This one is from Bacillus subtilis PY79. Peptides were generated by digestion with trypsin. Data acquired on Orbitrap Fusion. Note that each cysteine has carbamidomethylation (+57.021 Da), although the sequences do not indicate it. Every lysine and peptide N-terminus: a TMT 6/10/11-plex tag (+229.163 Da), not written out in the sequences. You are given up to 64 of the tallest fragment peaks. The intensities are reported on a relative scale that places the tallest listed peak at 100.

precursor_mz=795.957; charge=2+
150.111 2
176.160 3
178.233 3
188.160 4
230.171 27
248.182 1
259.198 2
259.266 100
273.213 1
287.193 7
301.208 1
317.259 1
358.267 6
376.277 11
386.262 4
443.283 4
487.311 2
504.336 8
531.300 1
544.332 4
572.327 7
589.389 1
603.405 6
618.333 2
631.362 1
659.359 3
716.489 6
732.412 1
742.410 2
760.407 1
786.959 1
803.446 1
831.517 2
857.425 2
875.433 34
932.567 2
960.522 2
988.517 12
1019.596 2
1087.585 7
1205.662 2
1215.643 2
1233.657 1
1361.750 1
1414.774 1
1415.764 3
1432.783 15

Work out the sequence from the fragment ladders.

The precursor sits at m/z 795.957 with charge 2+, so the neutral mass is 1589.899 Da.

Reading from the C-terminal end, the y series starts at water plus a proton (19.018):
y1 376.277: +357.259 = K(+229.16)
y2 504.336: +128.059 = Q
y3 603.405: +99.069 = V
y4 716.489: +113.084 = L/I
y5 831.517: +115.028 = D
y6 932.567: +101.050 = T
y7 1019.596: +87.029 = S
y? 1205.662: +186.066 = perhaps W, or A + D, or E + G (order unknown)
Step from the last y ion to MH+: 385.24 = perhaps R, or G + V, after taking off the terminal +229.16 (order unknown)

The b ladder begins at 1.007 (a proton) and is read from the N-terminus:
b1 287.193: +286.186 = G with the terminal +229.16
b2 386.262: +99.069 = V
b3 443.283: +57.021 = G
b4 572.327: +129.044 = E
b5 659.359: +87.032 = S
b6 760.407: +101.048 = T
b7 875.433: +115.026 = D
b8 988.517: +113.084 = L/I
b9 1087.585: +99.068 = V
b10 1215.643: +128.058 = Q
Subtract the last b ion from the whole peptide (MH+, less water): 357.25 = K(+229.16)

The peptide comes out as GVGESTDIVQK, calculated mass 1589.903 Da. Note that the steps do not separate L from I.

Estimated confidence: 0.99
Peak labels:
  376.277 y1
  504.336 y2
  603.405 y3
  716.489 y4
  831.517 y5
  932.567 y6
  1019.596 y7
  1205.662 y9
  287.193 b1
  386.262 b2
  443.283 b3
  572.327 b4
  659.359 b5
  760.407 b6
  875.433 b7
  988.517 b8
  1087.585 b9
  1215.643 b10
  487.311 y2-NH3
  857.425 b7-H2O
  259.198 a1
  358.267 a2
  544.332 a4
  631.362 a5
  732.412 a6
  960.522 a8
  786.959 prec-H2O(2+)
  230.171 cleaved tag